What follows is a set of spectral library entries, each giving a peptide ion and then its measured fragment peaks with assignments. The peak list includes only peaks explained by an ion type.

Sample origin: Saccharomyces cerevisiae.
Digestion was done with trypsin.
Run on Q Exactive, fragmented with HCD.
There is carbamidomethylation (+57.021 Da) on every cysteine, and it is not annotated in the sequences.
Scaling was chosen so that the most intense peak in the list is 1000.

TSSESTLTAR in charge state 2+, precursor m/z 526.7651
74.061: I = 193 (a1)
84.045: I = 104 (imm(E-H2O))
86.097: I = 1000 (imm(L/I))
102.055: I = 111 (imm(E))
112.087: I = 66 (imm(R-NH3))
161.092: I = 289 (a2)
171.077: I = 147 (b2-H2O)
175.119: I = 282 (y1)
189.087: I = 440 (b2)
258.108: I = 70 (b3-H2O)
347.206: I = 70 (y3)
423.717: I = 135 (y8-H2O++)
460.288: I = 75 (y4)
561.336: I = 153 (y5)
648.369: I = 374 (y6)
777.407: I = 198 (y7)
864.443: I = 566 (y8)
ID confidence: 0.99

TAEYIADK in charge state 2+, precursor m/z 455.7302
74.061: I = 344 (a1)
84.045: I = 90 (imm(E-H2O))
84.082: I = 148 (imm(K-NH3))
86.097: I = 301 (imm(L/I))
102.056: I = 97 (imm(E))
129.103: I = 236 (y1-H2O)
130.087: I = 116 (y1-NH3)
136.076: I = 108 (imm(Y))
145.097: I = 1000 (a2)
147.113: I = 196 (y1)
155.081: I = 29 (b2-H2O)
173.092: I = 583 (b2)
201.088: I = 51 (int(AE))
244.130: I = 24 (y2-H2O)
249.159: I = 34 (int(YI-CO))
262.140: I = 141 (y2)
265.119: I = 37 (int(EY-CO))
275.103: I = 21 (int(EY-H2O))
277.156: I = 43 (int(YI))
293.114: I = 92 (int(EY))
302.135: I = 67 (b3)
315.168: I = 26 (y3-H2O)
333.177: I = 317 (y3)
364.152: I = 26 (int(AEY))
388.187: I = 21 (int(EYI-H2O))
406.199: I = 45 (int(EYI))
446.261: I = 179 (y4)
463.221: I = 33 (int(YIAD))
609.325: I = 238 (y5)
720.356: I = 58 (y6-H2O)
738.368: I = 388 (y6)
809.401: I = 71 (y7)
ID confidence: 0.99